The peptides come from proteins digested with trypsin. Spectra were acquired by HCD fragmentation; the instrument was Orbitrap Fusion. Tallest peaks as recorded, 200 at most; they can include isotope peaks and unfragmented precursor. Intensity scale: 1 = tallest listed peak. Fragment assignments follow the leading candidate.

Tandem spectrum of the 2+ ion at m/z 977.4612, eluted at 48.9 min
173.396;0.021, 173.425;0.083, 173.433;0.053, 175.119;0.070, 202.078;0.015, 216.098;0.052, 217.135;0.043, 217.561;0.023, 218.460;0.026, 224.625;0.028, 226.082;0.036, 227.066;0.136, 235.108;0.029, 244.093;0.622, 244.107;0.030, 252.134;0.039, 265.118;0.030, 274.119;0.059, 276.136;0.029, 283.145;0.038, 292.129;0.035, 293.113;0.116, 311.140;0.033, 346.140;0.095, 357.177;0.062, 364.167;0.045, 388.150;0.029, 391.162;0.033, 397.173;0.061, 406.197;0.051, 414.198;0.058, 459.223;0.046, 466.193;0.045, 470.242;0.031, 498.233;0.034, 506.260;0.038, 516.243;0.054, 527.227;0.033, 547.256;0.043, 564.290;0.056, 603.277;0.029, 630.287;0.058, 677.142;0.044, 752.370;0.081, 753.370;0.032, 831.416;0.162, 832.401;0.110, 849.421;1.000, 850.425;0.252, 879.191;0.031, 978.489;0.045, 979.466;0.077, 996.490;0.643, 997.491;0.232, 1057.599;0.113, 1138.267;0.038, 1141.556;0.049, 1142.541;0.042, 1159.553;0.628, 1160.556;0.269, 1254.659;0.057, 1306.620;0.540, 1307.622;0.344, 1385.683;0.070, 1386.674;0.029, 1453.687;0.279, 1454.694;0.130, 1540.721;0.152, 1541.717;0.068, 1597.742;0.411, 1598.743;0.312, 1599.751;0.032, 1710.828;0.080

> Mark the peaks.
y1 175.119; y4 564.290; y6 752.370; y7 849.421; y8 996.490; y9 1159.553; y10 1306.620; y11 1453.687; y12 1540.721; y13 1597.742; y14 1710.828; b2 244.093; b3 357.177; b4 414.198; y7-18 831.416; y7-17 832.401; y8-17 979.466; b2-18 226.082; b2-17 227.066; b4-17 397.173; b6-18 630.287; a2 216.098; internal SF 235.108; internal GSF-18 274.119; internal FQ 276.136; internal FY-28 283.145; internal GSF 292.129; internal FY 311.140; y6 M+1 753.370; y7 M+1 850.425; y8 M+1 997.491; y9 M+1 1160.556; y10 M+1 1307.622; y11 M+1 1454.694; y12 M+1 1541.717; y13 M+1 1598.743; y13 M+2 1599.751

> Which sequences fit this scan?
DQIGSFFYFPSTNFQR
Confidence: 0.99

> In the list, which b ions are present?
b2, b3 and b4.

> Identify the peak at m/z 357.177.
m/z 357.177, ion b3, the first 3 residues (DQI), charge 1+.

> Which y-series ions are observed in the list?
y1, y4, y6, y7, y8, y9, y10, y11, y12, y13 and y14.

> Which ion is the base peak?
m/z 849.421, ion y7, the last 7 residues (PSTNFQR), charge 1+.